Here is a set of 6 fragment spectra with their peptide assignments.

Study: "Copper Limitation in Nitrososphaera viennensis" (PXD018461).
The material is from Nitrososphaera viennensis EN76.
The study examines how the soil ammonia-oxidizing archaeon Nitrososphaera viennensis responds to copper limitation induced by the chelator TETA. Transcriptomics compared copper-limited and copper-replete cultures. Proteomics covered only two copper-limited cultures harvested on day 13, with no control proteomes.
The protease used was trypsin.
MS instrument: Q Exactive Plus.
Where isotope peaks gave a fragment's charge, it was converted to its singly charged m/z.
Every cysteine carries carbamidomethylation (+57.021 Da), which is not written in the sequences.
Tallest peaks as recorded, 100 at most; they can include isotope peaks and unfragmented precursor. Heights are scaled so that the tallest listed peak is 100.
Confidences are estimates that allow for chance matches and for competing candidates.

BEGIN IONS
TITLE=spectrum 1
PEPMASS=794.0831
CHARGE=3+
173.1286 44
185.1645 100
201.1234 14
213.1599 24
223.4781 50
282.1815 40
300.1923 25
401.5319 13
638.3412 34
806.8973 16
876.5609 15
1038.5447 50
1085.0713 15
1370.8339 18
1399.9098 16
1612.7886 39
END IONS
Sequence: VLSIQNIACETLGTLEGMFRK [90%]
Fragment matches: [(173.1286, "internal-LS-CO"), (185.1645, "a2"), (201.1234, "internal-LS"), (213.1599, "b2"), (282.1815, "b3-H2O"), (300.1923, "b3"), (638.3412, "y5"), (806.8973, "y14²⁺"), (1038.5447, "y9"), (1612.7886, "y14")]

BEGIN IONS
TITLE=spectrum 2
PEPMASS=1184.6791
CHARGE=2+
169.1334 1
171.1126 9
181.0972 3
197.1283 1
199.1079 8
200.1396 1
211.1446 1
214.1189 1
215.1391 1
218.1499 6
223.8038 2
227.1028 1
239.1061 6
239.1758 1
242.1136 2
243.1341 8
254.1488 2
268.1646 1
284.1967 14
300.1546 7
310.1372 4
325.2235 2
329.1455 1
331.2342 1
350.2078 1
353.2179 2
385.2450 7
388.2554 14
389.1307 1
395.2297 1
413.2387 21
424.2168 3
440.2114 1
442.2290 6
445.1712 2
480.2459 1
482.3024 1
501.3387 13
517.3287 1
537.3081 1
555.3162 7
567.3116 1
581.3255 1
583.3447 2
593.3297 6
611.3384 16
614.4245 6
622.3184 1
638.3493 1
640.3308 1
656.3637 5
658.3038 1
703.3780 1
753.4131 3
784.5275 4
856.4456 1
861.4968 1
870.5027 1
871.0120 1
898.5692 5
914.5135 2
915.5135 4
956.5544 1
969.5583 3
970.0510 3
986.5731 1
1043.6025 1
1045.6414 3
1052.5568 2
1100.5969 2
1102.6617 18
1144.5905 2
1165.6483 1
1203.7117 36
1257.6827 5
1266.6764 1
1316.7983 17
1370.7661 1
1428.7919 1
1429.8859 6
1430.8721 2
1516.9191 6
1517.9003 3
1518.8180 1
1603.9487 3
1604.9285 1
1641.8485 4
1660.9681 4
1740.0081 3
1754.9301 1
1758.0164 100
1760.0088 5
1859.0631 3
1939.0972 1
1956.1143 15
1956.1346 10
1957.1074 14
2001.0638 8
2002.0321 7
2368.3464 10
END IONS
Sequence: LGLEPTPGSSLITGFNGLILGLAK [99%]
Fragment matches: [(171.1126, "b2"), (181.0972, "internal-PT-H2O"), (197.1283, "internal-IT-H2O"), (199.1079, "internal-PT"), (200.1396, "y2-H2O"), (215.1391, "internal-IT"), (218.1499, "y2"), (227.1028, "internal-EP"), (242.1136, "internal-PGS"), (243.1341, "internal-LE"), (284.1967, "b3"), (300.1546, "internal-GLE"), (329.1455, "internal-PGSS"), (331.2342, "y3"), (385.2450, "a4"), (388.2554, "y4"), (395.2297, "b4-H2O"), (413.2387, "b4"), (440.2114, "internal-PTPGS"), (442.2290, "internal-PGSSL"), (501.3387, "y5"), (555.3162, "internal-PGSSLI"), (583.3447, "a6"), (593.3297, "b6-H2O"), (611.3384, "b6"), (614.4245, "y6"), (784.5275, "y8"), (870.5027, "y18-H2O²⁺"), (898.5692, "y9"), (969.5583, "y20-H2O²⁺"), (1045.6414, "y10"), (1052.5568, "b11"), (1102.6617, "y11"), (1165.6483, "b12"), (1203.7117, "y12"), (1316.7983, "y13"), (1429.8859, "y14"), (1516.9191, "y15"), (1603.9487, "y16"), (1641.8485, "b17"), (1660.9681, "y17"), (1740.0081, "y18-H2O"), (1754.9301, "b18"), (1758.0164, "y18"), (1859.0631, "y19"), (1939.0972, "y20-NH3"), (1956.1143, "y20"), (1957.1074, "y20+i"), (2368.3464, "p")]

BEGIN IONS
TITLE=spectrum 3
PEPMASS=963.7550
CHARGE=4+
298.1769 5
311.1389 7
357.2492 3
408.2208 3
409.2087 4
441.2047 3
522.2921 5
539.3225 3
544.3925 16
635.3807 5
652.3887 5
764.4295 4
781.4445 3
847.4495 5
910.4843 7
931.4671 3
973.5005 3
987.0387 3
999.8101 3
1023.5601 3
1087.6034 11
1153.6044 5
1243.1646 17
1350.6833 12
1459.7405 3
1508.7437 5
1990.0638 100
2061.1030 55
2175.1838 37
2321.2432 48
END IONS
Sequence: QTPVLLEELESEYFIAPSIIAGEKENYEDKIRK [90%]
Fragment matches: [(298.1769, "internal-TPV"), (311.1389, "internal-YF"), (408.2208, "b4-H2O"), (409.2087, "b4-NH3"), (522.2921, "b5-NH3"), (539.3225, "b5"), (544.3925, "y4"), (635.3807, "b6-NH3"), (764.4295, "b7-NH3"), (781.4445, "b7"), (910.4843, "b8"), (987.0387, "y17-NH3²⁺"), (1023.5601, "b9"), (1087.6034, "y19²⁺"), (1350.6833, "y23²⁺"), (1508.7437, "y12"), (1990.0638, "y17"), (2061.1030, "y18"), (2321.2432, "y20")]

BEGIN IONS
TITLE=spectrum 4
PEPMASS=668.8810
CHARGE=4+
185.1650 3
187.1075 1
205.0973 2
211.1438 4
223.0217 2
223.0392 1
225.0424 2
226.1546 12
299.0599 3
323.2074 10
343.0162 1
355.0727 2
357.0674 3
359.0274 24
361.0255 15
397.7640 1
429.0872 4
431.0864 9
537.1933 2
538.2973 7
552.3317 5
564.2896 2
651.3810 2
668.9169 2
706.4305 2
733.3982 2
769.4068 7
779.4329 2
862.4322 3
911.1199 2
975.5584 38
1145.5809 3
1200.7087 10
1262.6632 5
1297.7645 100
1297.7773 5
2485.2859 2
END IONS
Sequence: GFGTEKIELTSVIPPKPVQISLYR [90%]
Fragment matches: [(187.1075, "internal-SV"), (205.0973, "b2"), (211.1438, "internal-IP"), (226.1546, "internal-PK"), (323.2074, "internal-PPK"), (538.2973, "y4"), (552.3317, "y9²⁺"), (651.3810, "y5"), (779.4329, "y6"), (862.4322, "b8"), (975.5584, "y8"), (1145.5809, "b11-H2O"), (1200.7087, "y10"), (1262.6632, "b12"), (1297.7645, "y11")]

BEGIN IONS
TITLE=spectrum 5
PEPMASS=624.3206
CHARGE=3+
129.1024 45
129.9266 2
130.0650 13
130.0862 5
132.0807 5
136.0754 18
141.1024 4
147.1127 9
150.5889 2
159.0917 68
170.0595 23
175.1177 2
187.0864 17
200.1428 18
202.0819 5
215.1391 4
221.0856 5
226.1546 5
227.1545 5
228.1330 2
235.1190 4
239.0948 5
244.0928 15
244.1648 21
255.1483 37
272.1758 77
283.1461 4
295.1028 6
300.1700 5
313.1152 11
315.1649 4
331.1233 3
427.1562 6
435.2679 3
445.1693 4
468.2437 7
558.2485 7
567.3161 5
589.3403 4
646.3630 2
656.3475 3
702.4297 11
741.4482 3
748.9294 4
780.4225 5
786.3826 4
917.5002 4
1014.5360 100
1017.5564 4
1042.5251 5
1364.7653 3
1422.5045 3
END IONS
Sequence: WINESNIPHNVVGTYK [90%]
Fragment matches: [(129.1024, "y1-H2O"), (130.0862, "y1-NH3"), (136.0754, "immonium Y"), (147.1127, "y1"), (159.0917, "immonium W"), (202.0819, "internal-SN"), (228.1330, "internal-IN"), (235.1190, "internal-PH"), (244.0928, "internal-NE"), (272.1758, "a2"), (300.1700, "b2"), (313.1152, "internal-NES-H2O"), (315.1649, "internal-SNI"), (331.1233, "internal-NES"), (445.1693, "internal-NESN"), (468.2437, "y4"), (567.3161, "y5"), (780.4225, "y7"), (1014.5360, "y9")]

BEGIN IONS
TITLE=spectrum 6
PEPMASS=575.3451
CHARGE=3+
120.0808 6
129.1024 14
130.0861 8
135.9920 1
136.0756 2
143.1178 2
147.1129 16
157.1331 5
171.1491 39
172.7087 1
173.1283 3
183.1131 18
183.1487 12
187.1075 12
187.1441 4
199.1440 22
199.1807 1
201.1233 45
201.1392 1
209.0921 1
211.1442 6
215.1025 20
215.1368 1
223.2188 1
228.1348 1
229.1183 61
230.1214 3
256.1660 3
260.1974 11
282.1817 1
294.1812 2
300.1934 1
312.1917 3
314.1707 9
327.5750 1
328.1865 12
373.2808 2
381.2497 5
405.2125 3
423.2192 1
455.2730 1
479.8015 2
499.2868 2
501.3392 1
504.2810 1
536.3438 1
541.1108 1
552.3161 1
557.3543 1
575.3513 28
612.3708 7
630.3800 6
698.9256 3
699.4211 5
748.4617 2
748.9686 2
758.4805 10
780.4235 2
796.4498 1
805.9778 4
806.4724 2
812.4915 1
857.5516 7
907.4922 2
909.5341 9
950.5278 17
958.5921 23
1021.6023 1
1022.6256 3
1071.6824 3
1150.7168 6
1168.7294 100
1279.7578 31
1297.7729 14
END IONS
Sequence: LDVVEPLTVKEQIIK [99%]
Fragment matches: [(129.1024, "y1-H2O"), (130.0861, "y1-NH3"), (147.1129, "y1"), (171.1491, "internal-VV-CO"), (183.1487, "internal-PL-CO"), (187.1075, "internal-DV-CO"), (187.1441, "y3²⁺"), (199.1440, "internal-VV"), (201.1233, "a2"), (211.1442, "internal-PL"), (215.1025, "internal-DV"), (229.1183, "b2"), (230.1214, "b2+i"), (260.1974, "y2"), (294.1812, "internal-PLT-H2O"), (300.1934, "a3"), (312.1917, "internal-PLT"), (314.1707, "internal-DVV"), (328.1865, "b3"), (373.2808, "y3"), (479.8015, "y8²⁺"), (499.2868, "internal-KEQI"), (501.3392, "y4"), (536.3438, "y9²⁺"), (612.3708, "y5-H2O"), (630.3800, "y5"), (698.9256, "y12²⁺"), (699.4211, "y12²⁺+i"), (748.4617, "y13²⁺"), (748.9686, "y13²⁺+i"), (758.4805, "y6"), (805.9778, "y14²⁺"), (806.4724, "y14²⁺+i"), (857.5516, "y7"), (958.5921, "y8"), (1071.6824, "y9"), (1150.7168, "y10-H2O"), (1168.7294, "y10"), (1279.7578, "y11-H2O"), (1297.7729, "y11")]